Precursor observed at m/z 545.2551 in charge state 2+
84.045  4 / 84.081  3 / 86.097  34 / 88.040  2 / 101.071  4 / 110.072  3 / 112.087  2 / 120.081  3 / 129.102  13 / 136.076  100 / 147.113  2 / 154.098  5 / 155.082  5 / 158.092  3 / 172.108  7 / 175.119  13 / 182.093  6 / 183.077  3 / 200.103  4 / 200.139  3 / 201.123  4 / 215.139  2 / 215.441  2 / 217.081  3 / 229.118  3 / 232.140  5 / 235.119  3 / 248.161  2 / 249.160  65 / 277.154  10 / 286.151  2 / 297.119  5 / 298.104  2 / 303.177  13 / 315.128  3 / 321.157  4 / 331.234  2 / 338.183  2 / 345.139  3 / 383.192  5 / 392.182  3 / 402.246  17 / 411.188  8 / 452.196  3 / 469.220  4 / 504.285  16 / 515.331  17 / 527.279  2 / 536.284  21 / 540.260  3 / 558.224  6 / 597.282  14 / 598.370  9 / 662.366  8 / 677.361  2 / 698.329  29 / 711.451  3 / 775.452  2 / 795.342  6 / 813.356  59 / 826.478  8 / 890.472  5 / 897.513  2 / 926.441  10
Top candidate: YLDTGAMYR [0.99]
Mods: none; Calculated mass: 1088.4961 Da; Error: -0.4 ppm; Explained intensity: 62%; Backbone bonds with an ion: 8 of 8; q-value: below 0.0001; Organism: Frankia alni; Residues whose order the peaks leave open: none
Matched peaks: 86.097: immonium L/I, 88.040: immonium D, 112.087: immonium R-NH3, 136.076: immonium Y, 158.092: y1-NH3, 175.119: y1, 201.123: int LD-CO, 217.081: int DT, 229.118: int LD, 249.160: a2, 277.154: b2, 321.157: y2-NH3, 338.183: y2, 345.139: int DTGA, 392.182: b3, 452.196: y3-NH3, 469.220: y3, 540.260: y4, 597.282: y5, 698.329: y6, 795.342: y7-H2O, 813.356: y7, 926.441: y8

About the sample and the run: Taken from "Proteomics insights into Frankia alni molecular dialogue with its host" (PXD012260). Taxon: Frankia alni ACN14a. Sample conditions: strain: ACN14a. Digestion enzyme: trypsin. Measured on Q Exactive.